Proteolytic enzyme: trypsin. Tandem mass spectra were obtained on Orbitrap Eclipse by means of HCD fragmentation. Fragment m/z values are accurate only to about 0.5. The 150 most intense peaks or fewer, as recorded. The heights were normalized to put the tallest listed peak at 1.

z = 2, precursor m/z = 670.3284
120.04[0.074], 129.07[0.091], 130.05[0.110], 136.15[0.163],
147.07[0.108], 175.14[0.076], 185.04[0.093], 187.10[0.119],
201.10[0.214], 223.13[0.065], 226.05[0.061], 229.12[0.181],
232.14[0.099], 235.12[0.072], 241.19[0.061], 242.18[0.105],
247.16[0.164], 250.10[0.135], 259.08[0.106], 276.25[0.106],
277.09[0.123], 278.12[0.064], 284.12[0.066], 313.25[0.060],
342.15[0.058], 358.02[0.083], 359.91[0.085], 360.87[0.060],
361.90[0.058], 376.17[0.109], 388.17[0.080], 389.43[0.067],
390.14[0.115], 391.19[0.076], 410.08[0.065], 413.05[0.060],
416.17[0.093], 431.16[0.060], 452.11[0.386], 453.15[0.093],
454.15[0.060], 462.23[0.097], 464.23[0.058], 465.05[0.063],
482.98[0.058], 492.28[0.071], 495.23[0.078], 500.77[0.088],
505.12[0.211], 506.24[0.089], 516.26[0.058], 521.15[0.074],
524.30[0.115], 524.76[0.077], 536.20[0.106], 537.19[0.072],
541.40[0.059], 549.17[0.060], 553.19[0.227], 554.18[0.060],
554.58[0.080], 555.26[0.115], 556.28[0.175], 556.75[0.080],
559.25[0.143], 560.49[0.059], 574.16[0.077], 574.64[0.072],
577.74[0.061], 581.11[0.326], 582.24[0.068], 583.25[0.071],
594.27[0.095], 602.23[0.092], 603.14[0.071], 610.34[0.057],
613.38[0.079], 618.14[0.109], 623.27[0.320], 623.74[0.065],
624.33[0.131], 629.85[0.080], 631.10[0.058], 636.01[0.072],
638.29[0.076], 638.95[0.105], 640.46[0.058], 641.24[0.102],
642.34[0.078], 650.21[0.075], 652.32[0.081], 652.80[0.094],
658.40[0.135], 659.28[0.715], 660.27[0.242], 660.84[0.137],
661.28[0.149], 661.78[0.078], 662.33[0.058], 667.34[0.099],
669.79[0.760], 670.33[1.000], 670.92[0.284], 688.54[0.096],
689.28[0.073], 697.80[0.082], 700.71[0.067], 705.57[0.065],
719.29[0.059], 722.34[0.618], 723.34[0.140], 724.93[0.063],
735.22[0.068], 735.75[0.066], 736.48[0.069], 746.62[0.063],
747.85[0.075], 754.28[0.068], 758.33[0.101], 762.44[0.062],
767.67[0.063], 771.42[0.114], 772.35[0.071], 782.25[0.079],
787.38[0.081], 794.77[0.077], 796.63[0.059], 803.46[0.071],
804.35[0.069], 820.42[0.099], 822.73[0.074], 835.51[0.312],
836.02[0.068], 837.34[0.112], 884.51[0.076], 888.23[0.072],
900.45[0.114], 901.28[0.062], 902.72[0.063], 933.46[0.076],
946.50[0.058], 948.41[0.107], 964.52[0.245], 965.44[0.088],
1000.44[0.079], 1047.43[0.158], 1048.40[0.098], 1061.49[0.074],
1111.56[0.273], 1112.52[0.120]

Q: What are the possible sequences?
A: VEM[Oxidation]EIVSM[Oxidation]LEK - 99%

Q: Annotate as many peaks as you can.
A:
- y1-H2O, 129.07
- y1, 147.07
- a2, 201.10
- b2, 229.12
- y2, 276.25
- b3, 376.17
- b4, 505.12
- b4 M+1, 506.24
- y4, 536.20
- y5, 623.27
- y6, 722.34
- y6 M+1, 723.34
- y7, 835.51
- b8-H2O, 933.46
- y8, 964.52
- y8 M+1, 965.44
- y9, 1111.56
- y9 M+1, 1112.52

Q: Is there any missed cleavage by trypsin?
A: There are none.

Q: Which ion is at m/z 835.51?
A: m/z 835.51 is identified as y7, representing the last 7 residues (IVSMLEK), charge 1+.

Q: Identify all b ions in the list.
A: b2, b3 and b4.

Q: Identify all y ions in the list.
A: y1, y2, y4, y5, y6, y7, y8 and y9.